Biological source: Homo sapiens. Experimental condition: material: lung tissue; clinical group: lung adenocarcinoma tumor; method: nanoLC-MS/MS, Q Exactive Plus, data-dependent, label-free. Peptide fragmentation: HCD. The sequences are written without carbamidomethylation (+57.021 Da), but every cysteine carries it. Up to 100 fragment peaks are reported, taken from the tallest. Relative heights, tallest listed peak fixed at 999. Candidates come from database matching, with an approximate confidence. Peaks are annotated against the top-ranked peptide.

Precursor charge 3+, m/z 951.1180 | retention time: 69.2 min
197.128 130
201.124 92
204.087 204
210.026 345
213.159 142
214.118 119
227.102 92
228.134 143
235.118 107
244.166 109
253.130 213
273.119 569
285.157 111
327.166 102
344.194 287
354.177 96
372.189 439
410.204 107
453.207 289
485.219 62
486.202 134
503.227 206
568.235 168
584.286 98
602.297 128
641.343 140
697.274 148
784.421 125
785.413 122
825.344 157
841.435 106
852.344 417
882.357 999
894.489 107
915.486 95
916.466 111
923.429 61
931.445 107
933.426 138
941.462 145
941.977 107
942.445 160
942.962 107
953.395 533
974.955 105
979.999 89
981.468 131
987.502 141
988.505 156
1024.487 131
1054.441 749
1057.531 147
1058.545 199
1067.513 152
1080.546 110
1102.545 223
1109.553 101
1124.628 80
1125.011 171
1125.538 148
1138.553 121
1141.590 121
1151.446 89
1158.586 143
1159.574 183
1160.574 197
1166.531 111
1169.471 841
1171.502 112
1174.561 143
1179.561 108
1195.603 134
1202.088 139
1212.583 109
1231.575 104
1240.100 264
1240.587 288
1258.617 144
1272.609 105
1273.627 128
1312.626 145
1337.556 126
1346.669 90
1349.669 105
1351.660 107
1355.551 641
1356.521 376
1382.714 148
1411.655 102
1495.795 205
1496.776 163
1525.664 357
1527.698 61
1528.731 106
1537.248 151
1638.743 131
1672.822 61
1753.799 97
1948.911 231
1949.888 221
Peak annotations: y3 +YDR = 453.207, y4 +D = 568.235, y5 +E = 697.274, y6 +Q = 825.344, y7 +G = 882.357, y8 +A = 953.395, y9 +T = 1054.441, y10 +D = 1169.471, y11 +W = 1355.551, y13 +GL = 1525.664, y14 +L = 1638.743, y17 +PVN = 1948.911, y17(2+) = 974.955, y19(2+) +GK = 1067.513, y20(2+) +D = 1125.011, y21(2+) +V = 1174.561, b3 +SAN = 273.119, b4 +V = 372.189, b5 +M = 503.227, b6 +V = 602.297, b14 = 1382.714, b15 +L = 1495.795, b16(2+) +W = 841.435, y10-H2O = 1151.446, y11-H2O = 1337.556, y22-NH3(2+) = 1231.575, b4-H2O = 354.177, b5-H2O = 485.219, b5-NH3 = 486.202, b6-H2O = 584.286, b10-H2O = 981.468, b11-H2O = 1080.546, a4 = 344.194, int(PV) = 197.128, int(NV) = 214.118, int(NL) = 228.134, int(ANV) = 285.157
Top hit: SANVMVDGKPVNLGLWDTAGQEDYDR picked at isotope +1 [fairly high, 90%]
Modifications: none
Formula: C122H188N34O43S
Explained intensity: 51%
Observed mass: 2850.332 Da (M+1 peak)
Stretches of unproven order: S1-N3, G8-K9, P10-N12, Y24-R26